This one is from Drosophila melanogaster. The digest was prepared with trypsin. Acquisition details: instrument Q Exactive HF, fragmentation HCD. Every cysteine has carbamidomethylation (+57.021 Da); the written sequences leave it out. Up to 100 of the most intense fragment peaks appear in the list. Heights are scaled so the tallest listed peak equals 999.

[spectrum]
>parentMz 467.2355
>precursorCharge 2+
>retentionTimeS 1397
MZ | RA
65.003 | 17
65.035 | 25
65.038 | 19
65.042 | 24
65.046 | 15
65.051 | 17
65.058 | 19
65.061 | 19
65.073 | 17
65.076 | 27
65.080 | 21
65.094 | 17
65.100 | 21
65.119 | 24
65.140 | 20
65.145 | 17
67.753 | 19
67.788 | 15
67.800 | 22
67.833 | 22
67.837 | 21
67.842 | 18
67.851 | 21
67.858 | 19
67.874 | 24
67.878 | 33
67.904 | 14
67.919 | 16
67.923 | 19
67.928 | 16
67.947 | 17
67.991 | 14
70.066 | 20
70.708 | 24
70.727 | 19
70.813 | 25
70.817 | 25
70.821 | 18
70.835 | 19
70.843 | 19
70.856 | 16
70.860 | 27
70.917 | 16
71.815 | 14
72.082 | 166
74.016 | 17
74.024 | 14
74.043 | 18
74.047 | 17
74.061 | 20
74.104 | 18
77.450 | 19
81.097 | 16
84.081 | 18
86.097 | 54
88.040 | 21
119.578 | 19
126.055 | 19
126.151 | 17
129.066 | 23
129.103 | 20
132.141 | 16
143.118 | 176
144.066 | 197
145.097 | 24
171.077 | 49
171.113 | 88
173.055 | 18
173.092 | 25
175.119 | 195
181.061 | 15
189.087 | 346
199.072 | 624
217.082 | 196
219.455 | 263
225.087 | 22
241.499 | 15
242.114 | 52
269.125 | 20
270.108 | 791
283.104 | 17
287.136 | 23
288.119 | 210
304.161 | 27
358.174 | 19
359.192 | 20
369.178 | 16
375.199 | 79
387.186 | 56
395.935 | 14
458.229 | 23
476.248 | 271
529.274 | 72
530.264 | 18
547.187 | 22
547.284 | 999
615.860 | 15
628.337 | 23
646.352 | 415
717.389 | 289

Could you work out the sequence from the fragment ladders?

A neutral mass of 932.456 Da follows from the precursor at m/z 467.2355 with charge 2+.

Starting from water plus a proton (19.018), the y series reads from the C-terminus:
y1 175.119: +156.101 = R
y2 304.161: +129.042 = E
y3 375.199: +71.038 = A
y4 476.248: +101.049 = T
y5 547.284: +71.036 = A
y6 646.352: +99.068 = V
y7 717.389: +71.037 = A
Spacing between the final y ion and MH+: 216.07 = a gap that could be D + T, or E + S

Series: b; read from: N-terminus; start: a proton (1.007):
b2 217.082: +216.075 = a gap that could be D + T, or E + S
b3 288.119: +71.037 = A
b4 387.186: +99.067 = V
b5 458.229: +71.043 = A

Reading, N- to C-terminus: [216.075 Da]AVATAER (unresolved stretches are given as masses).

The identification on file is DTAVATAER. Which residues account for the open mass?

216.075 = DT (calculated 216.075)
Peptide mass: 932.456 Da (calculated).

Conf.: 99%
Peak labels:
* 72.08 = immonium V
* 74.06 = immonium T
* 88.04 = a1
* 143.12 = int AV-28
* 145.10 = int TA-28
* 171.11 = int AV
* 173.09 = int TA
* 175.12 = y1
* 189.09 = a2
* 199.07 = b2-18
* 217.08 = b2
* 270.11 = b3-18
* 287.14 = y2-17
* 288.12 = b3
* 304.16 = y2
* 358.17 = y3-17
* 359.19 = a4
* 369.18 = b4-18
* 375.20 = y3
* 387.19 = b4
* 458.23 = b5
* 476.25 = y4
* 529.27 = y5-18
* 530.26 = y5-17
* 547.28 = y5
* 628.34 = y6-18
* 646.35 = y6
* 717.39 = y7